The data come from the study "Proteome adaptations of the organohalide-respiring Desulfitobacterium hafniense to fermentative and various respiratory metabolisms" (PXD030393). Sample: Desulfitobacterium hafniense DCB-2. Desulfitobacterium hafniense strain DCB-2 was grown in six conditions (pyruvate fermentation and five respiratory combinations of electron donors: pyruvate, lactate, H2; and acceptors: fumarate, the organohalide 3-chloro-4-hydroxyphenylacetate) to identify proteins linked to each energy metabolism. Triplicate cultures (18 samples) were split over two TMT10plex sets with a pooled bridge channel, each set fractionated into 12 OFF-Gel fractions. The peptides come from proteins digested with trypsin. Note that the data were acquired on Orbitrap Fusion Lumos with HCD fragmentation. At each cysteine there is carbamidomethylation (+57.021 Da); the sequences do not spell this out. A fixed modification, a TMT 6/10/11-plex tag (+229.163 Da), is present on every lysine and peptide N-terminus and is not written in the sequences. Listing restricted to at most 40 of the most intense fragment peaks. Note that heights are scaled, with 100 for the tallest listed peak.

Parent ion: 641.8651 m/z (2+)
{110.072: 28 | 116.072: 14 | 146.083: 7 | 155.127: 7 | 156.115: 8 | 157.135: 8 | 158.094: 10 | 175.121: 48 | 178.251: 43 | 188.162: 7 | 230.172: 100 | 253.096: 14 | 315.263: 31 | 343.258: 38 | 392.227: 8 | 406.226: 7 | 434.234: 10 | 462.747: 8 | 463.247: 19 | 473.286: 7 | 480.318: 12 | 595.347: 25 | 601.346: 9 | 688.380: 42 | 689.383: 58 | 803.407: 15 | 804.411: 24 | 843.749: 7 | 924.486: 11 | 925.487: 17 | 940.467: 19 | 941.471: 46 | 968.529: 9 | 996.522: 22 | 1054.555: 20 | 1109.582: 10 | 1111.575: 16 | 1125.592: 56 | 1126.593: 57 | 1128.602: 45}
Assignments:
* 175.121 = y1+ +R
* 473.286 = y5+
* 601.346 = y6+ +Q
* 688.380 = y7+ +S
* 803.407 = y8+ +D
* 940.467 = y9+ +H
* 343.258 = b1+ +L
* 480.318 = b2+ +H
* 595.347 = b3+ +D
* 434.234 = b6++ +SQG
* 924.486 = b7+ +G
* 462.747 = b7++
* 158.094 = y1-NH3+
* 315.263 = a1+
* 110.072 = H immonium
* 230.172 = tag ion
Interpretation: LHDSQGGAIR
ID confidence: near certain
Modified residues: only the fixed ones | Mass error: +12.8 ppm | Matched intensity: 44% | Bonds covered: 8 of 9 | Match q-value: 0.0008 | Species: Desulfitobacterium hafniense | Neutral mass: 1281.716 Da | Order not shown by the fragments: A8-I9